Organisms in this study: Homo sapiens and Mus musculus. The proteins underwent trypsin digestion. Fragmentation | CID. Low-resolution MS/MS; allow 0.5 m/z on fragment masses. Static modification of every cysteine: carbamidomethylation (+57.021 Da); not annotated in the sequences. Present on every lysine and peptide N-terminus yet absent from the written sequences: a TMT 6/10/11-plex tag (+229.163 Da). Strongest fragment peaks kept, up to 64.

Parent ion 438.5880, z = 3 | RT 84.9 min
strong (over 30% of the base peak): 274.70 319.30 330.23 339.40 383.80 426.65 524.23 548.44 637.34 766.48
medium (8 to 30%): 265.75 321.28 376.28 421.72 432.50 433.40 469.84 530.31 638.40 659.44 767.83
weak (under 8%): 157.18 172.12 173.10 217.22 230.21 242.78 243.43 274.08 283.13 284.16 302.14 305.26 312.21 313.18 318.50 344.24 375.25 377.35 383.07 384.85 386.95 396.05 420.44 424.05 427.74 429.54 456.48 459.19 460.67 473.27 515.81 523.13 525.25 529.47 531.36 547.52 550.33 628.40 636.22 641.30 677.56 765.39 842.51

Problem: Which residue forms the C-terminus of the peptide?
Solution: Lysine, symbol K.

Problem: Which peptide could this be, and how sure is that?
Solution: FFLEDGK (0.99)

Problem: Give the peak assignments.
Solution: y3 2+ 274.70, b3 2+ 319.30, y4 2+ 339.40, y1 376.28, b4 2+ 383.80, y5 2+ 396.05, b5-H2O 2+ 432.50, y2 433.40, b2 524.23, b2 isotope 525.25, y3-H2O 530.31, y3 548.44, b3 637.34, b3 isotope 638.40, y4-H2O 659.44, y4 677.56, b4 766.48

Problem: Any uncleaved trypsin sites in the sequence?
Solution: No.

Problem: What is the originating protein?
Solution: WD repeat-containing protein 17 (WDR17, Q8IZU2, Homo sapiens), residues 1287 to 1293.